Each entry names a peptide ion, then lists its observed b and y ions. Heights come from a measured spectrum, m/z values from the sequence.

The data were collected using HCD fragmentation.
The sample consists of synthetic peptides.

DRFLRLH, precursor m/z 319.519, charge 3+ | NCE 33
156.077 100 y1
269.161 13 y2
269.677 5 y4^2
272.135 30 b2
343.211 7 y5^2
344.698 88 b5^2
401.240 3 b6^2
419.204 18 b3
425.262 12 y3
532.288 12 b4
538.346 7 y4
685.414 2 y5

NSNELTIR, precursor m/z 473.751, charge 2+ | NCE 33
175.119 62 y1
202.082 40 b2
288.203 25 y2
316.125 6 b3
389.251 86 y3
445.168 5 b4
502.335 79 y4
631.377 62 y5
745.420 100 y6
832.452 30 y7

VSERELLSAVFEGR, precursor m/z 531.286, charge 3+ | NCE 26
187.108 2 b2
232.140 11 y2
254.629 10 y4^2
304.164 14 y5^2
339.682 3 y6^2
357.693 6 b6^2
361.183 21 y3
383.198 5 y7^2
414.235 6 b7^2
439.740 1 y8^2
457.751 9 b8^2
493.269 11 b9^2
508.251 100 y4
542.803 4 b10^2
601.294 2 b5
607.320 44 y5
678.357 20 y6
703.375 7 y12^2
714.378 20 b6
746.891 16 y13^2
765.389 32 y7
827.462 19 b7
878.473 2 y8
914.494 8 b8
985.531 26 b9
1084.600 5 b10

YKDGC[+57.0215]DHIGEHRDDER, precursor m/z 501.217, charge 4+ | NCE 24
175.119 3 y1
292.166 9 b2
304.162 20 y2
414.191 14 y6^2
421.866 3 y10^3
438.669 9 b7^2
490.218 3 b12^3
495.211 3 b8^2
507.223 20 y8^2
532.559 14 y13^3
563.765 12 y9^2
566.902 15 b14^3
570.901 100 y14^3
588.243 6 b10^2
613.599 17 y15^3
632.295 2 y10^2
689.808 2 y11^2
739.272 2 b6
798.334 3 y13^2
855.848 3 y14^2